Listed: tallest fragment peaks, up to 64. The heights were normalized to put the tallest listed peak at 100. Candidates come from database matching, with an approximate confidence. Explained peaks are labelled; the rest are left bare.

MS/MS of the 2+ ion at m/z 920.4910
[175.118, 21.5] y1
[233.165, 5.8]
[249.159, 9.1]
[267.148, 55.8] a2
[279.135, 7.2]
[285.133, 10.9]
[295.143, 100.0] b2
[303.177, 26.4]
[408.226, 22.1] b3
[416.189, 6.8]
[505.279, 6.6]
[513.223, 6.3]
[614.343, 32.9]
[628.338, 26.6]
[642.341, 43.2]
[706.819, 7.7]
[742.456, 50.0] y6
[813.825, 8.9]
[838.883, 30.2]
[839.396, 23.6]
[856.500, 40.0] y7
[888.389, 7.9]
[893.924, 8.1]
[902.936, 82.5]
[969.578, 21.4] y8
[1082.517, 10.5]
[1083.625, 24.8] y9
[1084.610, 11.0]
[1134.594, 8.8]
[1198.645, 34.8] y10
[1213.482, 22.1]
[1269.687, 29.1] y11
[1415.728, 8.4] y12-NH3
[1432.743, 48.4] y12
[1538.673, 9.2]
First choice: FFLYADNLNPTQLKR
P(correct): 99%
Modified residues: none
Calculated mass: 1838.9679 Da
Intensity explained: 53%
Backbone bonds with an ion: 9 of 14
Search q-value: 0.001
Protein: Gamma-glutamylcyclotransferase (NITMOv2_1740, A0A0K2GB37)
Location: 3-17
Measured neutral mass: 1838.967 Da

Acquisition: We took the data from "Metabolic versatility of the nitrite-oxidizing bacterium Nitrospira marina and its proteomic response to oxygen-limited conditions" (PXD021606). The biological source of the sample is Nitrospira marina Nb-295. Sample details: strain: Nb-295; material: cells. Digestion: trypsin. The spectra were recorded on Q Exactive.